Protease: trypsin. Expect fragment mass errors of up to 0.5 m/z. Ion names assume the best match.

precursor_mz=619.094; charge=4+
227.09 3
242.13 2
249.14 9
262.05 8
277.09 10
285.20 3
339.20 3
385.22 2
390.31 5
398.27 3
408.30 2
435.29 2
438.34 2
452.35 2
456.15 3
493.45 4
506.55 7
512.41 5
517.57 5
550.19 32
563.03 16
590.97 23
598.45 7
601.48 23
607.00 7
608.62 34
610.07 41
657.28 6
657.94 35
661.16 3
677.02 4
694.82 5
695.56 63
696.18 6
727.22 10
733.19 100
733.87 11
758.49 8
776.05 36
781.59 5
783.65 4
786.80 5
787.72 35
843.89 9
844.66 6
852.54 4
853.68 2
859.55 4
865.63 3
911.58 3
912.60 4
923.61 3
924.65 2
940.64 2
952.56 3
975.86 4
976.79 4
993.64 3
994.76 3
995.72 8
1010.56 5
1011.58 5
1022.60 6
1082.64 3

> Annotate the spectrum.
y_2: 242.13
y_3: 408.30
y_8: 911.58
y_12²⁺: 677.02
y_14²⁺: 776.05
y_15²⁺: 843.89
y_16²⁺: 912.60
y_16³⁺: 608.62
y_17³⁺: 657.94
y_18³⁺: 695.56
y_19³⁺: 733.19
y_20³⁺: 787.72
b_2: 277.09
b_7: 923.61
a_2: 249.14
y_15³⁺ or y_10²⁺: 563.03
y_13²⁺ or y_19-H2O³⁺: 727.22
b_7 M+1: 924.65

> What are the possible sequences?
1) IYILFHK[Label:13C(6)15N(2)]PTQVITSVSDDR[Label:13C(6)15N(4)]GR[Label:13C(6)15N(4)] (almost certain)

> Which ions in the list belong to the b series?
b2 and b7.

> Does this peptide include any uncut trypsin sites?
None present.

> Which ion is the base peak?
Ion: y_19³⁺. m/z: 733.19. Corresponds to the last 19 residues (ILFHKPTQVITSVSDDRGR), charge 3+.

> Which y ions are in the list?
y2, y3, y8, y12, y14, y15, y16, y17, y18, y19 and y20.